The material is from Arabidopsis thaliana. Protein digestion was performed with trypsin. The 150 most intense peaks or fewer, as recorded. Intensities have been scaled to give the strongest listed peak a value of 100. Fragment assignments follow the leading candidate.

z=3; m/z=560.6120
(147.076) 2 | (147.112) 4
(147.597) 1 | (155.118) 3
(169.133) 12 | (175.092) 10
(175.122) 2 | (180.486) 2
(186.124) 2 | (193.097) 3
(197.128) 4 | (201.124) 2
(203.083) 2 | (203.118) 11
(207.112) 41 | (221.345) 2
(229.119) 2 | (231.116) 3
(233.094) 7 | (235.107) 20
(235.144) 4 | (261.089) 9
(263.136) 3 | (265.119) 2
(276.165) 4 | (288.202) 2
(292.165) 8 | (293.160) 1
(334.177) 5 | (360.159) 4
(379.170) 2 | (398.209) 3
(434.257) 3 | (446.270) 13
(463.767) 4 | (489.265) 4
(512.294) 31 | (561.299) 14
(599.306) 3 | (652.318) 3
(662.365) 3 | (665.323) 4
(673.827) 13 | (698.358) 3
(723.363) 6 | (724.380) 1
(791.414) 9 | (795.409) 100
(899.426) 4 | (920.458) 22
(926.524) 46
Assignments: {"175.122": "y1+ +R", "288.202": "y2+ +L", "446.270": "y4+ +AS", "698.358": "y6+ +HD", "795.409": "y7+ +P", "398.209": "y7++", "673.827": "y11++", "723.363": "y12++ +V", "235.107": "b2+ +AY", "334.177": "b3+ +V", "599.306": "y10-H2O++", "665.323": "y11-NH3++", "207.112": "a2+", "201.124": "SL internal", "231.116": "VM internal", "233.094": "ME-CO internal", "261.089": "ME internal", "292.165": "YK internal", "360.159": "VME internal"}
Candidates:
* AYVMEYKPHDASLR	secure, 99%
PTMs: none; Chemical formula: C75H114N20O22S; Monoisotopic mass: 1678.8137 Da; Precursor mass error: +0.3 ppm; Share of listed intensity explained: 53%; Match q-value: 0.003; Termini: one end was not made by the enzyme